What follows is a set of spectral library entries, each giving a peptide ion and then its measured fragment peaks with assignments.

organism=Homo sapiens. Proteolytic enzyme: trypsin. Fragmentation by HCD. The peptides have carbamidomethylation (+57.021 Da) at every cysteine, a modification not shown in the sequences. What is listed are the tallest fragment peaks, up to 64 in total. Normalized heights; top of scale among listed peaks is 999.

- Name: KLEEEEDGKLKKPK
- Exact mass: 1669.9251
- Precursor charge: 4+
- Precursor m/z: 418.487
116.071 Th / 57
129.102 Th / 999 = y1-H2O
130.050 Th / 94
147.113 Th / 77 = y1
158.092 Th / 56
175.119 Th / 294
186.124 Th / 99 = internal GK
195.076 Th / 64
195.113 Th / 60
197.165 Th / 85
213.087 Th / 51
213.123 Th / 93
224.176 Th / 59 = b2-H2O
225.160 Th / 78 = b2-NH3
226.155 Th / 173 = y2-H2O
241.082 Th / 133 = internal EE-H2O
242.186 Th / 232 = b2
244.165 Th / 367 = y2
257.197 Th / 48 = internal KK
259.092 Th / 48 = internal EE
266.857 Th / 69 = y7^3+
288.203 Th / 138
300.112 Th / 50
317.139 Th / 52
322.626 Th / 55
342.210 Th / 94
352.114 Th / 53
353.218 Th / 156 = b3-H2O
371.229 Th / 176 = b3
372.261 Th / 128 = y3
379.220 Th / 56
390.776 Th / 105
399.235 Th / 76
399.782 Th / 336 = y7^2+
414.235 Th / 68 = parent-NH3^4+
416.261 Th / 265
446.182 Th / 157
448.290 Th / 170 = y8-H2O^2+
453.242 Th / 75
457.295 Th / 483 = y8^2+
482.262 Th / 114 = b4-H2O
483.240 Th / 48 = b4-NH3
500.272 Th / 218 = b4
500.355 Th / 101 = y4
503.807 Th / 131
512.811 Th / 363 = y9-H2O^2+
521.817 Th / 263 = y9^2+
525.266 Th / 59
527.294 Th / 109
528.776 Th / 76
539.276 Th / 149
545.304 Th / 93
559.322 Th / 48
568.327 Th / 130
577.332 Th / 128 = y10-H2O^2+
586.338 Th / 59 = y10^2+
603.802 Th / 184
611.303 Th / 71 = b5-H2O
613.439 Th / 166 = y5
623.843 Th / 68
629.314 Th / 131 = b5
644.246 Th / 63
660.331 Th / 117
708.244 Th / 86
//
Match confidence: high, 99%

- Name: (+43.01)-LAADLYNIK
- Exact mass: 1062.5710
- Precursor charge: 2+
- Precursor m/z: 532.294
120.081 Th / 61
129.102 Th / 999 = a1
130.086 Th / 101 = y1-NH3
136.076 Th / 220 = immonium Y
143.081 Th / 202 = internal AA
143.118 Th / 42
147.113 Th / 231 = y1
157.097 Th / 918 = b1
157.134 Th / 227
173.129 Th / 48
175.119 Th / 158
183.113 Th / 85
185.128 Th / 221
185.165 Th / 51
187.144 Th / 68
200.114 Th / 59
200.139 Th / 133 = a2
201.123 Th / 164 = internal DL-CO
211.108 Th / 44
215.139 Th / 76
225.160 Th / 63
228.134 Th / 521 = b2
229.118 Th / 103 = internal DL
233.150 Th / 55
254.150 Th / 53
256.165 Th / 75
258.108 Th / 279 = internal AAD
260.197 Th / 143 = y2
272.125 Th / 56
277.155 Th / 64 = internal LY
278.113 Th / 201 = internal YN
288.204 Th / 44
299.172 Th / 60 = b3
300.155 Th / 116 = internal ADL
343.199 Th / 62
357.213 Th / 164 = y3-NH3
371.192 Th / 158 = internal AADL
374.239 Th / 312 = y3
391.197 Th / 213 = internal LYN
392.181 Th / 126 = internal DLY
401.214 Th / 116
414.196 Th / 94 = b4
418.240 Th / 177
462.230 Th / 84
463.221 Th / 56 = internal ADLY
488.319 Th / 285
506.228 Th / 92
514.298 Th / 442
520.278 Th / 52 = y4-NH3
534.255 Th / 75
537.303 Th / 321 = y4
561.298 Th / 85
577.260 Th / 100
648.303 Th / 55
650.386 Th / 282 = y5
662.352 Th / 48 = a6
690.350 Th / 46 = b6
692.345 Th / 53
765.412 Th / 276 = y6
806.388 Th / 66
807.392 Th / 70
836.451 Th / 374 = y7
907.487 Th / 334 = y8
919.479 Th / 66
//
Match confidence: high, 99%

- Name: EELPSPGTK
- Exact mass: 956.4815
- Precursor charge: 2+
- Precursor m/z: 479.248
115.087 Th / 276
129.103 Th / 137 = y1-H2O
130.087 Th / 24 = y1-NH3
143.082 Th / 406
147.113 Th / 79 = y1
157.098 Th / 133 = internal PS-CO
167.082 Th / 58 = internal PS-H2O
169.098 Th / 250
175.120 Th / 26
185.092 Th / 128 = internal PS
195.078 Th / 121
212.140 Th / 27
213.088 Th / 106
214.119 Th / 438
218.150 Th / 91
230.151 Th / 36 = y2-H2O
231.099 Th / 230 = a2
238.121 Th / 24 = internal PGT-H2O
240.135 Th / 127
241.082 Th / 253 = b2-H2O
242.112 Th / 26 = internal SPG
242.151 Th / 29
248.161 Th / 84 = y2
256.130 Th / 94 = internal PGT
257.162 Th / 87
259.093 Th / 294 = b2
274.141 Th / 62
285.157 Th / 215
293.665 Th / 218 = y6^2+
305.183 Th / 77 = y3
308.974 Th / 81
311.173 Th / 101
313.186 Th / 49
325.152 Th / 28
326.175 Th / 26
328.200 Th / 93
329.183 Th / 77
346.209 Th / 59
356.194 Th / 66
366.216 Th / 38
369.803 Th / 33
384.226 Th / 155 = y4-H2O
387.812 Th / 71
402.236 Th / 999 = y4
405.824 Th / 26
443.804 Th / 96
454.973 Th / 34
459.295 Th / 89
460.815 Th / 62
461.812 Th / 163
464.970 Th / 76
471.258 Th / 75 = y5-H2O
489.270 Th / 248 = y5
490.959 Th / 29
499.253 Th / 133
530.332 Th / 180
568.311 Th / 197 = y6-H2O
586.227 Th / 36
586.321 Th / 988 = y6
601.369 Th / 249
672.406 Th / 314
699.404 Th / 160 = y7
743.445 Th / 149
814.482 Th / 71
//
Match confidence: high, 99%

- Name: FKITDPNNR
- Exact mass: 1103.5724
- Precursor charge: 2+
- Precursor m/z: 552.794
120.081 Th / 224 = immonium F
129.102 Th / 959
130.086 Th / 50
133.043 Th / 44
136.076 Th / 36
141.066 Th / 28
147.113 Th / 87
158.093 Th / 31 = y1-NH3
159.077 Th / 25
175.119 Th / 122 = y1
185.128 Th / 19
186.124 Th / 43
187.071 Th / 28
197.165 Th / 30
218.150 Th / 21
221.059 Th / 40
225.160 Th / 19
231.149 Th / 38
240.134 Th / 24
244.165 Th / 20
254.150 Th / 19
258.145 Th / 31
259.144 Th / 24 = b2-NH3
262.151 Th / 59
269.161 Th / 20
270.181 Th / 75
272.124 Th / 26
272.136 Th / 22 = y2-NH3
276.171 Th / 172 = b2
295.106 Th / 21
296.197 Th / 22
312.130 Th / 35
315.167 Th / 21
332.193 Th / 26
332.229 Th / 40
368.192 Th / 27
369.176 Th / 29
371.245 Th / 32 = b3-H2O
387.151 Th / 21
389.255 Th / 106 = b3
428.188 Th / 26
439.230 Th / 22
461.271 Th / 29
466.205 Th / 20
479.259 Th / 62 = y8^2+
483.230 Th / 85 = y4-NH3
488.247 Th / 25
500.257 Th / 999 = y4
519.779 Th / 109
524.339 Th / 108
535.248 Th / 29
543.728 Th / 22
572.305 Th / 21
587.229 Th / 20
590.312 Th / 40
615.285 Th / 65 = y5
661.351 Th / 62
716.332 Th / 358 = y6
721.324 Th / 31
808.419 Th / 41
829.416 Th / 462 = y7
880.490 Th / 19
968.449 Th / 21
1069.496 Th / 22
//
Match confidence: high, 99%